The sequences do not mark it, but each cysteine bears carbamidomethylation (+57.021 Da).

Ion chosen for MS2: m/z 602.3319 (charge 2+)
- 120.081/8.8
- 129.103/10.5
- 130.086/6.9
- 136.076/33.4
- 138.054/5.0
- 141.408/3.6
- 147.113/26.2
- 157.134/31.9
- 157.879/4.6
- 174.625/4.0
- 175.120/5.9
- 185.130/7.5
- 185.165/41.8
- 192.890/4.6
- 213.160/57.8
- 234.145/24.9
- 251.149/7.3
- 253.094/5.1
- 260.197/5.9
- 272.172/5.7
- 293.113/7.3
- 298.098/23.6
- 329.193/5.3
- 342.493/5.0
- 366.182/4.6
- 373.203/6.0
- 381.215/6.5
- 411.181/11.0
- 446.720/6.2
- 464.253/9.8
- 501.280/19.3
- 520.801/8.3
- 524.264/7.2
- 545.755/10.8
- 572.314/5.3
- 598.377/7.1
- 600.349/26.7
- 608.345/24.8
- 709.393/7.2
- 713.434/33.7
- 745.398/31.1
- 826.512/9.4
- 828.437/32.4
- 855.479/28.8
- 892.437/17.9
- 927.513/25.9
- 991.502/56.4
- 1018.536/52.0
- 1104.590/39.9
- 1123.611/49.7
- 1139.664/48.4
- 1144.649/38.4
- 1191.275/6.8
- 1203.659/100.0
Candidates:
  VLVM(+15.99)HGGLFSK	high
Monoisotopic mass: 1202.6482 Da; Error: +0.9 ppm; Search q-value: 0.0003; Order taken from the database: G6-L8
Explained peaks: 120.081 imm(F), 129.103 y(1)-H2O, 130.086 y(1)-NH3, 147.113 y(1), 185.165 a(2), 213.160 b(2), 234.145 y(2), 373.203 y(7)^2+, 381.215 y(3), 446.720 y(8)^2+, 608.345 y(6), 745.398 y(7), 828.437 y(8)-CH4SO, 892.437 y(8), 927.513 y(9)-CH4SO, 991.502 y(9), 1104.590 y(10), 1203.659 precursor

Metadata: The study covers Spodoptera frugiperda and Trichoplusia ni. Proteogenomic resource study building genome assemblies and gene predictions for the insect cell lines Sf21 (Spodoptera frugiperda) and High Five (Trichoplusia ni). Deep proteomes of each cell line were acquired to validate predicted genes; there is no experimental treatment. Sample details: strain: High Five; material: cells; extract: tryptic peptides, high pH reversed-phase prefractionated; method: MaxQuant Andromeda peak list, HCD FTMS. Cleavage enzyme: trypsin. Multiply charged fragments may be listed at their singly charged m/z, since the data were charge-deconvoluted.